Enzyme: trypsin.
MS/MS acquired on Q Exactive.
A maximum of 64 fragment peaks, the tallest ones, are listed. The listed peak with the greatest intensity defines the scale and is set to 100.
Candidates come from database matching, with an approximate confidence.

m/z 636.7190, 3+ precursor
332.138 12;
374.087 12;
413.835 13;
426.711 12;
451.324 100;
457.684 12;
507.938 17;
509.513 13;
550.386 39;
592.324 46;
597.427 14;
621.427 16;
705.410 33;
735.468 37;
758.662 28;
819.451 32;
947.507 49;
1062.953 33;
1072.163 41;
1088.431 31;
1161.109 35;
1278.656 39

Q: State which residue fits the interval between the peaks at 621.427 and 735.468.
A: The step is 114.041; asparagine (N) has residue mass 114.043 and matches it.

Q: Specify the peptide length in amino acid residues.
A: It contains 12 residues.

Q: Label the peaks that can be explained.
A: {"y1": 451.324, "y2": 550.386, "b3": 592.324, "y3": 621.427, "b4": 705.410, "y4": 735.468, "b5": 819.451, "b6": 947.507}

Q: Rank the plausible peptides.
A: {"(tmtpro)-TGELNQLLNAVK(tmtpro)": 0.99}

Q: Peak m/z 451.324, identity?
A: That's y1 at m/z 451.324, in other words the last residue (K), charge 1+.